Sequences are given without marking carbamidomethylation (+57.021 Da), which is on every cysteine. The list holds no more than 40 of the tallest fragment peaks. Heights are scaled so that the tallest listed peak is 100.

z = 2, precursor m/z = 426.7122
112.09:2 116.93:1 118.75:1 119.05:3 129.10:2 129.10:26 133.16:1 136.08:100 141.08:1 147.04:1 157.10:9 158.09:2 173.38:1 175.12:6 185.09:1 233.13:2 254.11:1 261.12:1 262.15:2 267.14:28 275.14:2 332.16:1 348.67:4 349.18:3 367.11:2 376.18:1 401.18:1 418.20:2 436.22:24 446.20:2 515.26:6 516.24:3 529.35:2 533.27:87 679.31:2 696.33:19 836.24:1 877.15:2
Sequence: GVYPSSSR
Posterior probability: 0.99
Chemical formula: C36H57N11O13 | Calculated mass: 851.4137 Da | Mass error: -4.6 ppm | Share of listed intensity explained: 93%
Fragment assignments: 175.12 is y1 | 262.15 is y2 | 349.18 is y3 | 436.22 is y4 | 533.27 is y5 | 267.14 is y5²⁺ | 696.33 is y6 | 348.67 is y6²⁺ | 157.10 is b2 | 158.09 is y1-NH3 | 332.16 is y3-NH3 | 515.26 is y5-H2O | 516.24 is y5-NH3 | 679.31 is y6-NH3 | 129.10 is a2 | 418.20 is precursor-NH3²⁺ | 185.09 is int(PS) | 233.13 is int(YP-CO) | 261.12 is int(YP) | 112.09 is imm R-NH3 | 136.08 is imm Y

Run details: For digestion, trypsin was used. Data were collected on Q Exactive.